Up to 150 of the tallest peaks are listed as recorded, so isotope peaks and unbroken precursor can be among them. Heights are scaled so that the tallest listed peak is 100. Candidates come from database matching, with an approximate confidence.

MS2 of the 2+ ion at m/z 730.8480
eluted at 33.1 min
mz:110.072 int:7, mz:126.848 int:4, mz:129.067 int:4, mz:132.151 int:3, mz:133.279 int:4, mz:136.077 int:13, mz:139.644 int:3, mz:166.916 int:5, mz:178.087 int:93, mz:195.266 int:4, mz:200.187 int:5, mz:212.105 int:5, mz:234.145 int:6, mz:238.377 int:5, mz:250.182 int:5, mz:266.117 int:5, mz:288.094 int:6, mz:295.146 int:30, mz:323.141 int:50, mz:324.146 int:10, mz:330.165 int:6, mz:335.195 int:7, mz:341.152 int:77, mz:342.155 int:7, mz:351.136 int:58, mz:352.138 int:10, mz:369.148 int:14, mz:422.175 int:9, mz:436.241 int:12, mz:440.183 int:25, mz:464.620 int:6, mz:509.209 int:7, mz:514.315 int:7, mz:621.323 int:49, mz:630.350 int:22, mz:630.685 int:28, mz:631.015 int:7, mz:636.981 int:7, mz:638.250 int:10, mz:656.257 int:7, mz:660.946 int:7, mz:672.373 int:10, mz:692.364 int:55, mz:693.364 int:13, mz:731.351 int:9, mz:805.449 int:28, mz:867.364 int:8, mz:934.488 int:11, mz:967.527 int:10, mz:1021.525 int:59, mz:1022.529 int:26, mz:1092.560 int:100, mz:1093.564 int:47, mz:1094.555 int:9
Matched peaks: 234.145 (y2 +SK); 335.195 (y3 +T); 436.241 (y4 +T); 621.323 (y6 +GQ); 692.364 (y7 +A); 805.449 (y8 +I); 934.488 (y9 +E); 1021.525 (y10 +S); 1092.560 (y11 +A); 369.148 (b2 +[+42.0106]-YY); 440.183 (b3 +A); 656.257 (b5 +SE); 351.136 (b2-H2O); 422.175 (b3-H2O); 509.209 (b4-H2O); 638.250 (b5-H2O); 178.087 (a1); 341.152 (a2); 129.067 (internal AG); 330.165 (internal SEI); 136.077 (Y immonium); 342.155 (a2 13C); 352.138 (b2-H2O 13C); 693.364 (y7 13C); 1022.529 (y10 13C); 1093.564 (y11 13C)
Peptide candidates: {"[+42.0106]-YYASEIAGQTTSK": 0.99}
Modified residues: acetylation on the N-terminus
Monoisotopic mass: 1459.6831 Da
Precursor error: -1.1 ppm
Matched intensity: 73%
Bonds covered: 9 of 12
Protein's organism: Homo sapiens
Order not shown by the fragments: Y1-Y2, G8-Q9, S12-K13

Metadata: Organism(s): Homo sapiens. The protease used was trypsin. Acquired with HCD fragmentation.